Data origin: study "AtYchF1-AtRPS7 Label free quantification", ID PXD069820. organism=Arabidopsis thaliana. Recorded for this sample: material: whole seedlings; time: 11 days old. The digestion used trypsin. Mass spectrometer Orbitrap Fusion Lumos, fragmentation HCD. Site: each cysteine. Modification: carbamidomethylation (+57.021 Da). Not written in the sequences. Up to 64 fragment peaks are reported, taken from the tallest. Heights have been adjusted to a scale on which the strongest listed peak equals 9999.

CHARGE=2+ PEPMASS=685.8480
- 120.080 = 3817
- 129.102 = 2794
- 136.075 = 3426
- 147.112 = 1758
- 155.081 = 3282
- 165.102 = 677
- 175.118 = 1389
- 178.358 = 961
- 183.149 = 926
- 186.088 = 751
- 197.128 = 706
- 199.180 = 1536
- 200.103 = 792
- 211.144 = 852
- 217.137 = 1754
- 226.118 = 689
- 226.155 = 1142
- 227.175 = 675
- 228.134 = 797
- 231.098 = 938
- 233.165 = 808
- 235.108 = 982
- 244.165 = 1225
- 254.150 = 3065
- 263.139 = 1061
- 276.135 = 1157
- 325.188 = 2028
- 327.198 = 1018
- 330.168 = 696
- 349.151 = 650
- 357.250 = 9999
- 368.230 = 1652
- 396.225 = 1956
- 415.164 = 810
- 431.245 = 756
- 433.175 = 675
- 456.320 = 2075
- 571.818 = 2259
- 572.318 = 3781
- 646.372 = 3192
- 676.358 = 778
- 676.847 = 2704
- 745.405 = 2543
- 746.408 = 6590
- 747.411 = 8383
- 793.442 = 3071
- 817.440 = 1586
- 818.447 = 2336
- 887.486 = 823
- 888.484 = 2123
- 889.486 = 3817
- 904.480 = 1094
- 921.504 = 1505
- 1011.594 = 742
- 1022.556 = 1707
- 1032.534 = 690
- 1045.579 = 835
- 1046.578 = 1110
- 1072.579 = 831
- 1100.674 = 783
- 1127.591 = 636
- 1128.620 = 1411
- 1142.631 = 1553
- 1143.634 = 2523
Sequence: QGYTQFGGLRPF - confident, 99%
Modifications: none
Molecular formula: C64H91N17O17
Monoisotopic mass: 1369.6779 Da
Explained intensity: 24%
Backbone bonds with an ion: 6 of 11
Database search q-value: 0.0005
Termini: one end was not made by the enzyme
Order not shown by the fragments: Q1-G2, G7-R10, P11-F12
Peaks accounted for: 120.08 imm F; 572.32 y5-NH3; 136.08 imm Y; 646.37 y6; 793.44 y7; 676.85 prec-H2O 2+; 1022.56 y9; 921.50 y8; 904.48 y8-NH3; 263.14 y2; 228.13 internal-GGL; 186.09 b2; 433.18 b4-NH3; 349.15 b3